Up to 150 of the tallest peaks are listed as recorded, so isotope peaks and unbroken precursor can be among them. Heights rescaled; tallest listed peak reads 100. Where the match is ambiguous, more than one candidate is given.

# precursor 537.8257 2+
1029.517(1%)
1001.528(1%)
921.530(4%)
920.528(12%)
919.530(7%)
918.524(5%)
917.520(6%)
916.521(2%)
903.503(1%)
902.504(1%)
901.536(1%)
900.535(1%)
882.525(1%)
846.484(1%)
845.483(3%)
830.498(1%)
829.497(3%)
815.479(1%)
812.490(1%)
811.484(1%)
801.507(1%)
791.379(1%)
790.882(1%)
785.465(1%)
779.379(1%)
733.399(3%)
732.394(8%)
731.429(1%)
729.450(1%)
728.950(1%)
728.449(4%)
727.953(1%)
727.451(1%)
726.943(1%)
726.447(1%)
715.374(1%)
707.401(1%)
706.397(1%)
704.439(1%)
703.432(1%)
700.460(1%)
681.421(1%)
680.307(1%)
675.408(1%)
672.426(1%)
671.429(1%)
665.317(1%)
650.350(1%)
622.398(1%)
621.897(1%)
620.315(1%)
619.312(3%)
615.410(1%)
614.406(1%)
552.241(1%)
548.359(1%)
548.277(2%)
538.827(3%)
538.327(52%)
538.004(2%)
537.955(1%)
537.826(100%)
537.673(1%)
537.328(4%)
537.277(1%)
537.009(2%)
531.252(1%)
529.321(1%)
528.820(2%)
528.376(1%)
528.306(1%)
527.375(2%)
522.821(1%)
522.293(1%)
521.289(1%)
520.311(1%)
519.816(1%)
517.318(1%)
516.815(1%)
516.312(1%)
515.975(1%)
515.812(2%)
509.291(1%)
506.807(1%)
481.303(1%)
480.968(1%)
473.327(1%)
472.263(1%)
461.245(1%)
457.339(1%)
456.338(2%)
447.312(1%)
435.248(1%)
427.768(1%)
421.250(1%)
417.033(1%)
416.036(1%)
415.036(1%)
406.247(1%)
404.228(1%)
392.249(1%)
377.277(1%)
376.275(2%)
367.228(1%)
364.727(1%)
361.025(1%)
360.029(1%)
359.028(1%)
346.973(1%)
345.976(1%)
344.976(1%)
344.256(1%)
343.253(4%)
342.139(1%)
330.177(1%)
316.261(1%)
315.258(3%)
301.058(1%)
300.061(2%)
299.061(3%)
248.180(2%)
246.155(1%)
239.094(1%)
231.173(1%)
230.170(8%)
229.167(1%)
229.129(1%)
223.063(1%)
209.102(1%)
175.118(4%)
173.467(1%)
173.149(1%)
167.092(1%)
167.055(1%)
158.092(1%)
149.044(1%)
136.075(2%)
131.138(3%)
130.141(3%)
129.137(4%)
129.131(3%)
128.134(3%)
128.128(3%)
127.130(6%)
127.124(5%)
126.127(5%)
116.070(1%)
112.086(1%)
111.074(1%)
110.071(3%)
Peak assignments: 175.12 -> y1 +R, 246.16 -> y2 +A, 404.23 -> y4 +GT, 461.25 -> y5 +G, 548.28 -> y6 +S, 619.31 -> y7 +A, 732.39 -> y8 +L, 343.25 -> b1 +(+229.16)-I, 456.34 -> b2 +L, 527.38 -> b3 +A, 614.41 -> b4 +S, 671.43 -> b5 +G, 728.45 -> b6 +G, 829.50 -> b7 +T, 900.54 -> b8 +A, 158.09 -> y1-NH3, 229.13 -> y2-NH3, 330.18 -> y3-NH3, 531.25 -> y6-NH3, 715.37 -> y8-NH3, 811.48 -> b7-H2O, 882.53 -> b8-H2O, 315.26 -> a1, 528.82 -> parent-H2O++, 537.83 -> parent++, 112.09 -> immonium R-NH3, 230.17 -> intact tag, 126.13 -> reporter, 127.12 -> reporter, 127.13 -> reporter, 128.13 -> reporter, 128.13 -> reporter, 129.13 -> reporter, 129.14 -> reporter, 130.14 -> reporter, 131.14 -> reporter, 231.17 -> intact tag 13C, 316.26 -> a1 13C, 344.26 -> b1 13C, 457.34 -> b2 13C, 528.38 -> b3 13C, 529.32 -> parent-H2O++ 13C, 538.33 -> parent++ 13C, 538.83 -> parent++ 13C2, 615.41 -> b4 13C, 620.32 -> y7 13C, 672.43 -> b5 13C, 729.45 -> b6 13C, 733.40 -> y8 13C, 812.49 -> b7-H2O 13C, 830.50 -> b7 13C, 901.54 -> b8 13C
Interpretation: (+229.16)-ILASGGTAR (almost certain, 99%)
Modified residues: a TMT 6/10/11-plex tag on the N-terminus
Elemental formula: C43[13C]4H84N13[15N]O14
Precursor error: -2.6 ppm
Explained intensity: 70%
Cleavages seen: 8 of 8
Protein match: Putative bifunctional purine biosynthesis protein (CTHT_0057880, G0SCN7)
Organism: Chaetomium thermophilum
Precursor neutral mass: 1073.637 Da

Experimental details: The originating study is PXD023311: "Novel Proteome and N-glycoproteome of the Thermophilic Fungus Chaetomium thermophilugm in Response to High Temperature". The sample analysed here came from Thermochaetoides thermophila. Sample details: strain: CGMCC 3.17990; material: mycelium; medium: CCM medium; time: 3 days growth; temperature: 30, 50 and 55 °C mixed in one TMT set; fraction: 9. Proteins were subjected to digestion with trypsin. Acquisition details: instrument Q Exactive Plus, fragmentation HCD.